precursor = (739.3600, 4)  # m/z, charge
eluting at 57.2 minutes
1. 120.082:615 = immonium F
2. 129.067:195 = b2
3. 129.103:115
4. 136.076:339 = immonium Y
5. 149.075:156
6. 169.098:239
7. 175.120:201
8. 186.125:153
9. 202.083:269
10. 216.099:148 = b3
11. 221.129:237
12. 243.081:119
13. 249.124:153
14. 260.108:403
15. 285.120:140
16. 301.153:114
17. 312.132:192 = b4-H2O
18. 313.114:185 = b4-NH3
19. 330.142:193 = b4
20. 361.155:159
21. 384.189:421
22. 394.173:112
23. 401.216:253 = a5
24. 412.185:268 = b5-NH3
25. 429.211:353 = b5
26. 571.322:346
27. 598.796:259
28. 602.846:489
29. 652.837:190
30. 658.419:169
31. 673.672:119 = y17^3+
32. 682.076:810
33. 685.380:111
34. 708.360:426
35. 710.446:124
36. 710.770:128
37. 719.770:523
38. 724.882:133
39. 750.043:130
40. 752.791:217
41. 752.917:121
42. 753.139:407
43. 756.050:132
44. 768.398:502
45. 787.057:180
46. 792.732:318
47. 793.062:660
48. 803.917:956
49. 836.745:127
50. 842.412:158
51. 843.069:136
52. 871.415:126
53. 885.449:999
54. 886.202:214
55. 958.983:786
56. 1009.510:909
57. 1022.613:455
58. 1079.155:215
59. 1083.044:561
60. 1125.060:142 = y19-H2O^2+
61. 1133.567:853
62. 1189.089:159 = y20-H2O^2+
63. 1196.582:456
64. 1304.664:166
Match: AGSNVMQTFTFYASEDKLENRGNYVL - 60%
Measured neutral mass: 2953.411 Da

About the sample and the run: Organism(s): Homo sapiens. Fragmentation technique: HCD.